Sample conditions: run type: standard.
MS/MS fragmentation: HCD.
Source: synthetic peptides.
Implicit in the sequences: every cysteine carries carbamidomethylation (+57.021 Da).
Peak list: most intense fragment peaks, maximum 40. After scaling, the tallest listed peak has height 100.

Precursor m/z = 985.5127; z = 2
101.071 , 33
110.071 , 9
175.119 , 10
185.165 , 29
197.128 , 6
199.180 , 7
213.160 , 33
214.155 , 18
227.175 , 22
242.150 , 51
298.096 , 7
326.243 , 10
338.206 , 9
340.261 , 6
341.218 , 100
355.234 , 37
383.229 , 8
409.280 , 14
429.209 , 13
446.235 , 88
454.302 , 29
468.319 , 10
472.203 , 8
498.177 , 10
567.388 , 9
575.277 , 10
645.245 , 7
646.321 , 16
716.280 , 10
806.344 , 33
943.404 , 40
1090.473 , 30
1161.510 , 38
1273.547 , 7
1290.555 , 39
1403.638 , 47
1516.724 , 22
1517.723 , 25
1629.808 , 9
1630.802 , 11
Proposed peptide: VLQLLLEAFHCAEPSSR
How sure: near certain
Molecular formula: C87H140N24O26S
Calculated monoisotopic mass: 1969.0091 Da
Precursor error: +0.9 ppm
Neutral mass: 1969.011 Da
Stretches of unproven order: V1-L2, P14-S16
Marked peaks: imm. Q = 101.071 | imm. H = 110.071 | y1 = 175.119 | a2 = 185.165 | internal LL-CO = 199.180 | b2 = 213.160 | internal LQ-CO = 214.155 | internal LL = 227.175 | internal LQ = 242.150 | internal HC = 298.096 | internal LLL = 340.261 | b3 = 341.218 | internal LQL = 355.234 | y4-NH3 = 429.209 | y4 = 446.235 | b4 = 454.302 | internal LQLL = 468.319 | y8²⁺ = 472.203 | internal HCAE = 498.177 | b5 = 567.388 | y5 = 575.277 | y6 = 646.321 | y7 = 806.344 | y8 = 943.404 | y9 = 1090.473 | y10 = 1161.510 | y11 = 1290.555 | y12 = 1403.638 | y13 = 1516.724 | y13+i = 1517.723 | y14 = 1629.808 | y14+i = 1630.802